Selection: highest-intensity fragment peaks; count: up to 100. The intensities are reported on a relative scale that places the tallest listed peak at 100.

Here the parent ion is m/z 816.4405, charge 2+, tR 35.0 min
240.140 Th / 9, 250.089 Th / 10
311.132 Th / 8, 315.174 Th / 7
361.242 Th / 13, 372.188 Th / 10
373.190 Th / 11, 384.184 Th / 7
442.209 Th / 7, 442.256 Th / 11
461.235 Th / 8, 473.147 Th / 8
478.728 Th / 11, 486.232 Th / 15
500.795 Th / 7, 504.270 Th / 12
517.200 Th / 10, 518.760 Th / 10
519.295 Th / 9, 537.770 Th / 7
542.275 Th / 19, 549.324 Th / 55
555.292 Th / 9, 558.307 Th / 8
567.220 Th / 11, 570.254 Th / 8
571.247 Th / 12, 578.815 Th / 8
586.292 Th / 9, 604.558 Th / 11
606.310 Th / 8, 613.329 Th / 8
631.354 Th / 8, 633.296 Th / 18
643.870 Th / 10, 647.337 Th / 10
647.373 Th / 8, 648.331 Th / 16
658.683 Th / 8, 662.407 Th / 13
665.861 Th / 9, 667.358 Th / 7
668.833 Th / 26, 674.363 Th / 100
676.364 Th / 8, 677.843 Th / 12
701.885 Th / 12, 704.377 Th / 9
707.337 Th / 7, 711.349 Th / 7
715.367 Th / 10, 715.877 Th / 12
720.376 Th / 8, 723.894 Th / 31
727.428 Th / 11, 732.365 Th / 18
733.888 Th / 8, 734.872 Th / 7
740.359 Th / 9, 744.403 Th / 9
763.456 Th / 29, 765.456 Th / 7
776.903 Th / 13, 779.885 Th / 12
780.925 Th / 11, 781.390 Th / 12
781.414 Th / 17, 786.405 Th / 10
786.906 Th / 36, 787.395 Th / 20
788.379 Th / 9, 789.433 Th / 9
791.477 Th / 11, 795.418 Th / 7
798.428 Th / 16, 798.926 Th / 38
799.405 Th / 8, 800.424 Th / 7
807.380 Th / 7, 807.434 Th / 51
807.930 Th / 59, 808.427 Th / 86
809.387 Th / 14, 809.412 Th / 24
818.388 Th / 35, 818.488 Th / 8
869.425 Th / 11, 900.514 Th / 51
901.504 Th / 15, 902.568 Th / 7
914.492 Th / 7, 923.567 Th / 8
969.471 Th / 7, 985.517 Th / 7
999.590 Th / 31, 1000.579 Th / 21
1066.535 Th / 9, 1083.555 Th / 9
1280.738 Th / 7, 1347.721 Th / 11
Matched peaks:
361.24 → y3
549.32 → y5
662.41 → y6
763.46 → y7
900.51 → y8
999.59 → y9
1347.72 → y12
674.36 → y12++
723.89 → y13++
780.93 → y14++
372.19 → b4
486.23 → b5
633.30 → b6
732.37 → b7
869.43 → b8
1083.56 → b10
542.28 → b10++
665.86 → y12-NH3++
1066.54 → b10-NH3
677.84 → b13-H2O++
734.87 → b14-NH3++
807.43 → prec-H2O++
807.93 → prec-NH3++
808.43 → prec-NH3++ M+1
Proposed peptides:
- ANVSNFVHTISTTIK (99%)
Modifications: none; Theoretical neutral mass: 1630.8679 Da; Share of listed intensity explained: 44%; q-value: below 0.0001

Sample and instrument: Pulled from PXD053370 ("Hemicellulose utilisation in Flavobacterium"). The origin of the sample is Flavobacterium sp. F52. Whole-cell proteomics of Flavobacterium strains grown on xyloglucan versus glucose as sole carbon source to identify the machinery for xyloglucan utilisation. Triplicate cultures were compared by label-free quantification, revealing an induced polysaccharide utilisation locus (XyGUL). The sample: strain: DSM2064 (UW101); material: whole cells; medium: minimal A medium with glucose. Enzyme: trypsin. Tandem mass spectra were obtained on Orbitrap Fusion.